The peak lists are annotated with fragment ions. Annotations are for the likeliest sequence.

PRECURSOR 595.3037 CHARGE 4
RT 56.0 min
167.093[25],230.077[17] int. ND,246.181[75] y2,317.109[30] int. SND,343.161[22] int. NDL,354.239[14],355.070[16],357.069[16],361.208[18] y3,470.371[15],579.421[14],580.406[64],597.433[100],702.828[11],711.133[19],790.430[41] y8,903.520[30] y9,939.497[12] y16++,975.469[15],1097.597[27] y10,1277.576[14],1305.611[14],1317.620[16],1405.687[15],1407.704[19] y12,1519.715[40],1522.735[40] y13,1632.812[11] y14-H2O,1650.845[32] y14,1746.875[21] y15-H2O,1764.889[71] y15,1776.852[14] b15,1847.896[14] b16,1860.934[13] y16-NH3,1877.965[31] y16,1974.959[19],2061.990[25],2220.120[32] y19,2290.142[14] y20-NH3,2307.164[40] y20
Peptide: ASNDLINKDFYH(cam)LSTAAVDVK
How sure: moderate
Close rivals: ASNDLINKD(cam)FYHLSTAAVDVK (very weak)
These differ only in where the modification sits.
Protein match: Mitochondrial outer membrane protein porin (POR1, P83781)
Position in protein: 12-32

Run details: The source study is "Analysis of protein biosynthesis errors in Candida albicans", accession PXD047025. The sample under study is from Candida albicans. Experimental condition: strain: T0; genotype: wild type; material: cells; medium: YPD; time: exponential phase (OD 1.0-1.5). Protease used: trypsin. Note that the instrument was Q Exactive.